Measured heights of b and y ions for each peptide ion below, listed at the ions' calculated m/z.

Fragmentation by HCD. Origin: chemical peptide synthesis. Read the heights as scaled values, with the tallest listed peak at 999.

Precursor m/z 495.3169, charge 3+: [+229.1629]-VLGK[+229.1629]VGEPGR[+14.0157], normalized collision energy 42
172.108	370 y3^2+
189.135	549 y1
246.156	20 y2
329.239	450 b1
343.209	999 y3
428.805	190 b4^2+
442.323	140 b2
472.251	20 y4
478.339	60 b5^2+
499.344	70 b3
506.850	150 b6^2+
521.814	110 y8^2+
529.273	160 y5
571.371	300 b7^2+
578.356	200 y9^2+
628.341	100 y6
648.408	40 b9^2+
985.599	120 y7
1155.705	70 y9

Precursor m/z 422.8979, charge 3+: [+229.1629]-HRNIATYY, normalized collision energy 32
182.081	829 y1
262.169	30 b2^2+
319.190	180 b3^2+
345.145	50 y2
367.229	110 b1
375.732	230 b4^2+
411.251	669 b5^2+
461.775	999 b6^2+
543.306	240 b7^2+
821.494	90 b5
922.542	170 b6

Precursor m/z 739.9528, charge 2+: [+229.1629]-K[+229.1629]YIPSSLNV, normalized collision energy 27
232.129	120 y2
345.213	20 y3
480.818	30 b4^2+
524.334	80 b5^2+
567.850	290 b6^2+
587.428	50 b1
616.330	310 y6
624.392	649 b7^2+
681.413	999 b8^2+
729.414	20 y7
750.491	70 b2
863.576	320 b3
1047.660	30 b5
1134.692	30 b6
1247.776	70 b7

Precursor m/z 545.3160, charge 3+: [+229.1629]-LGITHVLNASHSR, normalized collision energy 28
175.119	70 y1
262.151	20 y2
336.165	10 y6^2+
343.254	10 b1
376.237	999 b5^2+
392.707	30 y7^2+
399.210	30 y3
400.276	10 b2
425.771	559 b6^2+
442.241	80 y8^2+
482.313	150 b7^2+
486.242	90 y4
510.770	60 y9^2+
513.360	50 b3
539.335	210 b8^2+
557.279	120 y5
561.294	10 y10^2+
574.853	90 b9^2+
614.407	310 b4
618.369	10 b10^2+
646.347	20 y12^2+
671.322	410 y6
730.415	30 b12^2+
751.466	130 b5
784.406	619 y7
883.474	170 y8

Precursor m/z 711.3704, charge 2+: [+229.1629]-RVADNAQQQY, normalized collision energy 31
182.081	120 y1
310.140	130 y2
386.271	80 b1
393.227	60 b5^2+
428.746	90 b6^2+
438.198	70 y3
485.340	30 b2
492.775	400 b7^2+
556.377	60 b3
556.804	879 b8^2+
620.833	999 b9^2+
671.404	609 b4
751.337	50 y6
785.447	130 b5
856.484	220 b6
984.542	749 b7
1112.601	470 b8
1240.660	40 b9

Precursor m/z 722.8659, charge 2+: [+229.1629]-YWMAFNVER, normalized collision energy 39
175.119	999 y1
304.162	70 y2
393.234	480 b1
403.230	50 y3
517.273	40 y4
579.313	280 b2
664.341	70 y5
710.353	320 b3
735.378	160 y6
781.390	519 b4
866.419	200 y7
928.459	210 b5
1042.502	250 b6
1052.498	330 y8
1141.570	30 b7
1270.613	90 b8

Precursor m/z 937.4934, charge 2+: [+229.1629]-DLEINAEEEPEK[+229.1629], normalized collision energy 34
345.197	410 b1
376.276	390 y1
458.281	210 b2
505.318	40 y2
587.324	729 b3
602.371	999 y3
700.408	270 b4
731.414	160 y4
814.451	240 b5
860.456	150 y5
885.488	150 b6
989.499	100 y6
1014.531	150 b7
1060.536	100 y7
1143.573	120 b8
1174.579	120 y8
1272.616	160 b9
1287.663	60 y9
1416.706	20 y10
1529.790	20 y11

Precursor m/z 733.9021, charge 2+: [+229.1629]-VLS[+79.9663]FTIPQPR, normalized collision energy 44
175.119	420 y1
272.172	559 y2
329.239	999 b1
442.323	320 b2
497.283	759 y4
610.367	200 y5
711.415	120 y6
858.483	190 y7

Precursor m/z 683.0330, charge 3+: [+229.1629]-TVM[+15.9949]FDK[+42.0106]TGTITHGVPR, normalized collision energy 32
175.119	130 y1
272.172	480 y2
283.164	300 y5^2+
331.218	70 b1
333.688	270 y6^2+
371.240	80 y3
390.230	130 y7^2+
428.262	649 y4
430.286	290 b2
440.754	70 y8^2+
469.264	180 y9^2+
505.265	120 b6^2+
519.788	160 y10^2+
555.789	220 b7^2+
565.320	539 y5
577.322	320 b3
584.299	40 b8^2+
604.841	150 y11^2+
634.823	40 b9^2+
662.354	360 y12^2+
666.368	999 y6
724.390	140 b4
741.889	40 b11^2+
779.452	320 y7
838.929	110 b13^2+
839.417	430 b5
880.500	240 y8
888.464	80 b14^2+
937.521	899 y9
1009.523	180 b6
1038.569	539 y10
1110.570	70 b7
1167.592	50 b8
1208.675	90 y11
1268.639	50 b9
1323.702	30 y12
1482.771	40 b11

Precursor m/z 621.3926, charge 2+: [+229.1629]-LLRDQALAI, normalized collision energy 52
132.102	350 y1
203.139	160 y2
316.223	10 y3
343.254	999 b1
364.237	839 b4^2+
387.260	10 y4
428.266	240 b5^2+
456.338	579 b2
463.785	50 b6^2+
520.327	10 b7^2+
612.439	50 b3
727.466	390 b4
786.447	20 y7
855.525	100 b5
926.562	20 b6

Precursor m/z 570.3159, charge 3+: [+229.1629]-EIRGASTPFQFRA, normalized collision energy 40
246.156	150 y2
343.213	350 b4^2+
383.206	190 y6^2+
393.224	120 y3
422.248	120 b6^2+
472.772	999 b7^2+
521.283	320 y4
594.832	789 b9^2+
658.862	679 b10^2+
732.396	260 b11^2+
765.404	999 y6
866.452	130 y7
944.536	70 b7
953.484	330 y8
1024.521	340 y9

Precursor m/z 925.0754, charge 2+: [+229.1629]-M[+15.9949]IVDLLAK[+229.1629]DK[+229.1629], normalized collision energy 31
376.276	999 y1
377.206	230 b1
490.290	170 b2
491.303	210 y2
573.387	509 y6^2+
589.358	140 b3
630.900	40 y7^2+
679.928	60 b8^2+
680.434	80 y8^2+
704.385	370 b4
736.976	100 y9^2+
737.441	320 b9^2+
817.469	130 b5
848.561	230 y3
919.598	350 y4
930.553	130 b6
1001.590	50 b7
1032.682	230 y5
1145.766	579 y6
1260.793	290 y7
1358.848	60 b8
1359.861	270 y8
1472.945	130 y9
1473.875	330 b9

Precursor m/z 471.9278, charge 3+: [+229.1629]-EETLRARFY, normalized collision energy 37
182.081	589 y1
359.213	579 b1
413.240	80 y6^2+
429.748	150 b5^2+
463.764	220 y7^2+
465.266	120 b6^2+
485.251	110 y3
488.255	999 b2
528.285	230 y8^2+
556.288	529 y4
589.303	939 b3
702.387	150 b4

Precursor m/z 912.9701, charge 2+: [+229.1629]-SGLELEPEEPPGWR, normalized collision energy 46
175.119	470 y1
317.202	320 b1
361.198	70 y2
374.224	579 b2
418.220	40 y3
487.308	460 b3
515.273	170 y4
612.325	769 y5
616.350	999 b4
729.434	250 b5
741.368	30 y6
858.477	220 b6
955.530	10 b7
967.463	70 y8
1084.572	10 b8
1209.590	10 y10